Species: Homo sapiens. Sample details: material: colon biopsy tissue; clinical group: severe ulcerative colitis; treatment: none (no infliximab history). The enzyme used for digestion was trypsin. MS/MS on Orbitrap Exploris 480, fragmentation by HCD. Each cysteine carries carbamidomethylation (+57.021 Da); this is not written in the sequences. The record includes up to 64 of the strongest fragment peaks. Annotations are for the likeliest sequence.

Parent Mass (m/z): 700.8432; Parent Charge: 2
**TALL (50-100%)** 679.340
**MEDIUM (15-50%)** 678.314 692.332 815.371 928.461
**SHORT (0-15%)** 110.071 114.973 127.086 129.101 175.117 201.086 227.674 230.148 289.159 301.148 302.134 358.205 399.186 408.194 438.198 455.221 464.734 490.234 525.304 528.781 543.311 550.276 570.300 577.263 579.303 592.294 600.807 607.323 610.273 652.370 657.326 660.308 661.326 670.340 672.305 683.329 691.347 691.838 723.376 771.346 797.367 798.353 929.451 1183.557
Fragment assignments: {"y1 +R": 175.12, "y3 +GG": 289.16, "y5 +NS": 490.23, "y6 +S": 577.26, "y7 +T": 678.31, "y8 +H": 815.37, "y8^2": 408.19, "y9 +L": 928.46, "y9^2": 464.73, "y10^2 +K[+43.0058]": 550.28, "y11^2 +T": 600.81, "b2 +AE": 201.09, "b3 +T": 302.13, "b6 +K[+43.0058]LH": 723.38, "y7-H2O": 660.31, "y8-H2O": 797.37, "y8-NH3": 798.35, "y8-H2O^2": 399.19, "y11-NH3^2": 592.29, "b4-H2O": 455.22, "prec-H2O^2": 691.84, "prec-NH3^2": 692.33, "imm H": 110.07}
Rank 1: AETK[+43.0058]LHTSNSGGR
ID confidence: strong, 90%
Mods: carbamylation on K4; Formula: C55H93N21O22; Monoisotopic mass: 1399.6804 Da; Precursor mass error: -6.1 ppm; Explained intensity: 52%; Bond coverage: 9 of 12; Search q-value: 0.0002; From protein: Marginal zone B- and B1-cell-specific protein (MZB1, Q8WU39); Taxon: Homo sapiens; Measured neutral mass: 1399.672 Da; Order taken from the database: A1-E2, N9-S10